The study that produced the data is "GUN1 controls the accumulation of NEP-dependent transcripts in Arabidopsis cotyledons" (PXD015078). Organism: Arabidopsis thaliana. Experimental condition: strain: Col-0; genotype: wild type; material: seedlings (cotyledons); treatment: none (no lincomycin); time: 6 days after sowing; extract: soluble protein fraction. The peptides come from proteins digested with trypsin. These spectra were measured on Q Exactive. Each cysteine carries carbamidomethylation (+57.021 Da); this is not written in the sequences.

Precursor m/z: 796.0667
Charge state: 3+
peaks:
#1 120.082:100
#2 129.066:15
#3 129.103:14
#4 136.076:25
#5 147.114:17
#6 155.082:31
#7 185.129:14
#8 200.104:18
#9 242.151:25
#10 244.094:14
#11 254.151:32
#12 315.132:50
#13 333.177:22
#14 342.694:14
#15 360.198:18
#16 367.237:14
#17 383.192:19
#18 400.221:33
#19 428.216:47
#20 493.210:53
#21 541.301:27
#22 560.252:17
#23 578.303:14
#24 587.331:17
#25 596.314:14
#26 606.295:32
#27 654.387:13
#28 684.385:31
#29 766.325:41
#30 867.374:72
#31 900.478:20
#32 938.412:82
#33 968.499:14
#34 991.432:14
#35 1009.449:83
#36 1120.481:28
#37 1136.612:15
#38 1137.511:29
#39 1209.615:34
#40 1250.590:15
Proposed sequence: AGADIILTYFALQAATCLCGEK (confidence 99%)
Modified residues: only the fixed ones
Precursor mass error: +3.1 ppm
Bond coverage: 16 of 21
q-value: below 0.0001
Residues the ladder does not order: A1-G2, T8-A11, G20-E21
Peak identities: imm. F 120.082, b2 129.066, y1-H2O 129.103, imm. Y 136.076, y1 147.114, internal AL 185.129, b3 200.104, internal LQ 242.151, internal GAD 244.094, b4 315.132, y3 333.177, a5 400.221, b5 428.216, y4 493.210, b6 541.301, y10-H2O++ 560.252, y5 606.295, b7 654.387, y6 766.325, y7 867.374, y8 938.412, y9-H2O 991.432, y9 1009.449, y10-NH3 1120.481, b11 1136.612, y10 1137.511, y11 1250.590